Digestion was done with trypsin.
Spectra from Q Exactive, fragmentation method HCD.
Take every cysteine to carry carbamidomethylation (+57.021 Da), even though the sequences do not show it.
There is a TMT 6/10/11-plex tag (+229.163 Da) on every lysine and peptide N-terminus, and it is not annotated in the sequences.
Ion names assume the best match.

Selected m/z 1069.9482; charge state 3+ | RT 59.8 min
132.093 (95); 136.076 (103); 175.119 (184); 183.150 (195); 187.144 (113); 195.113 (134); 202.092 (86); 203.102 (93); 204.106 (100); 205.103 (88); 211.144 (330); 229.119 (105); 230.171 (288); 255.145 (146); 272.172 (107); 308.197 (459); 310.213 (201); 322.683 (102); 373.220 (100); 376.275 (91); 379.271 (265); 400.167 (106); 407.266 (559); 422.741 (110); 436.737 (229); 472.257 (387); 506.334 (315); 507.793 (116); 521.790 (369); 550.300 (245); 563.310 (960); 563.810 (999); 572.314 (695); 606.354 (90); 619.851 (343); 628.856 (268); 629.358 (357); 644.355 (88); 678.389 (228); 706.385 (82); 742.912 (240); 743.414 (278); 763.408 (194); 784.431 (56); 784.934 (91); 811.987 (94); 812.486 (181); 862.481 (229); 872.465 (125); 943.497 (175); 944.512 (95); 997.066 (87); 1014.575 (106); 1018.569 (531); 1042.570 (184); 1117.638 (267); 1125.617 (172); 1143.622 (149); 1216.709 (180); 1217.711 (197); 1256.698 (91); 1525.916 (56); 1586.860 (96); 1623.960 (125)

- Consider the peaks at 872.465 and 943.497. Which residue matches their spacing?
  Gap of 71.032 observed, consistent with residue mass 71.037 for alanine (A).

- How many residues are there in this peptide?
  A total of 28 residues.

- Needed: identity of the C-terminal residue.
  Arginine, written R.

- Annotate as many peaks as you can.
  Imm-Y at 136.076, y1 at 175.119, int(PL-CO) at 183.150, int(PP) at 195.113, int(PL) at 211.144, int(EV) at 229.119, whole tag at 230.171, y2-NH3 at 255.145, y2 at 272.172, int(PPL) at 308.197, int(PLV) at 310.213, b3^2+ at 322.683, y3 at 373.220, int(PPLV) at 407.266, y8-H2O^2+ at 422.741, b5^2+ at 436.737, b6^2+ at 472.257, int(PPLVV) at 506.334, b7^2+ at 521.790, b8-H2O^2+ at 563.310, b8-H2O^2+ iso1 at 563.810, b8^2+ at 572.314, b9-H2O^2+ at 619.851, b9^2+ at 628.856, b9^2+ iso1 at 629.358, b3 at 644.355, b10^2+ at 678.389, y6 at 706.385, b11^2+ at 742.912, b11^2+ iso1 at 743.414, y7 at 763.408, b12-H2O^2+ at 784.431, b12-H2O^2+ iso1 at 784.934, y16^2+ at 811.987, y16^2+ iso1 at 812.486, y8 at 862.481, b5 at 872.465, b6 at 943.497, y9-NH3 at 944.512, a7 at 1014.575, y10 at 1018.569, b7 at 1042.570, y11 at 1117.638, b8-H2O at 1125.617, b8 at 1143.622, y12 at 1216.709, y12 iso1 at 1217.711, b9 at 1256.698, y15 at 1525.916

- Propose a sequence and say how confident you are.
  REEVEAVTIVETPPLVVVGVVGYVATPR (confident)